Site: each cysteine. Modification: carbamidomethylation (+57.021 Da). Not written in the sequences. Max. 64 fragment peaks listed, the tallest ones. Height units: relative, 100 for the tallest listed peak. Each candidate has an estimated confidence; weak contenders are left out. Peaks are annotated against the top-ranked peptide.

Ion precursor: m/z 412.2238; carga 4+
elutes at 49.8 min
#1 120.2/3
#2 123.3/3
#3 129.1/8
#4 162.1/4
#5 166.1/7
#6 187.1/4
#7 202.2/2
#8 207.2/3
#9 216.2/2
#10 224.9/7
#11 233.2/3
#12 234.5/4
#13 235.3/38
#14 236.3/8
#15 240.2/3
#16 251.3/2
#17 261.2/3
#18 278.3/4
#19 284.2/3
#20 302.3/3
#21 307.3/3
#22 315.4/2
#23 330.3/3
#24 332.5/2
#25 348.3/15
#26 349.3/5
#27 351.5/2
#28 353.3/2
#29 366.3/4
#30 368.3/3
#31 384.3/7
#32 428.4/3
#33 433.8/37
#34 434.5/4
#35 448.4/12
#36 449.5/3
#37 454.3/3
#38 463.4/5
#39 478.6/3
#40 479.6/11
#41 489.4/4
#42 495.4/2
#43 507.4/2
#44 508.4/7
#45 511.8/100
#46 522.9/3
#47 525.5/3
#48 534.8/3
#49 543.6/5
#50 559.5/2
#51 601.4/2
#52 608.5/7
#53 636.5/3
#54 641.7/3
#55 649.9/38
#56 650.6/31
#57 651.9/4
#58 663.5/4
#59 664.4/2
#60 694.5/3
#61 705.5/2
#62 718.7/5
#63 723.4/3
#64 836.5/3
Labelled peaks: [(120.2, "immonium F"), (129.1, "y(1)-18"), (348.3, "b(3)"), (433.8, "y(11)^3+"), (448.4, "y(4)"), (449.5, "y(4) isotope"), (479.6, "y(12)^3+"), (511.8, "y(13)^3+"), (608.5, "b(5)"), (649.9, "y(11)^2+"), (663.5, "y(6)"), (664.4, "y(6) isotope"), (836.5, "b(7)")]
First choice: LPHPYLDFSKPGFK
Reliability: 99%
Calculated monoisotopic mass: 1644.8664 Da; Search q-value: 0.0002; Order not shown by the fragments: P4-Y5, L6-D7, S9-K10, P11-K14

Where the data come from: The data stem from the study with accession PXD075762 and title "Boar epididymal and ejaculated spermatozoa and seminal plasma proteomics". organism=Sus scrofa domesticus. The sample: strain: Pietrain; material: epididymal spermatozoa; health: mature fertile; fraction: gel band 18; extract: SDS extraction, SDS-PAGE in-gel tryptic digest. Digestion: trypsin. Instrument = LTQ Orbitrap Velos; fragmentation = CID. MS2 resolution: low (0.5 m/z tolerance).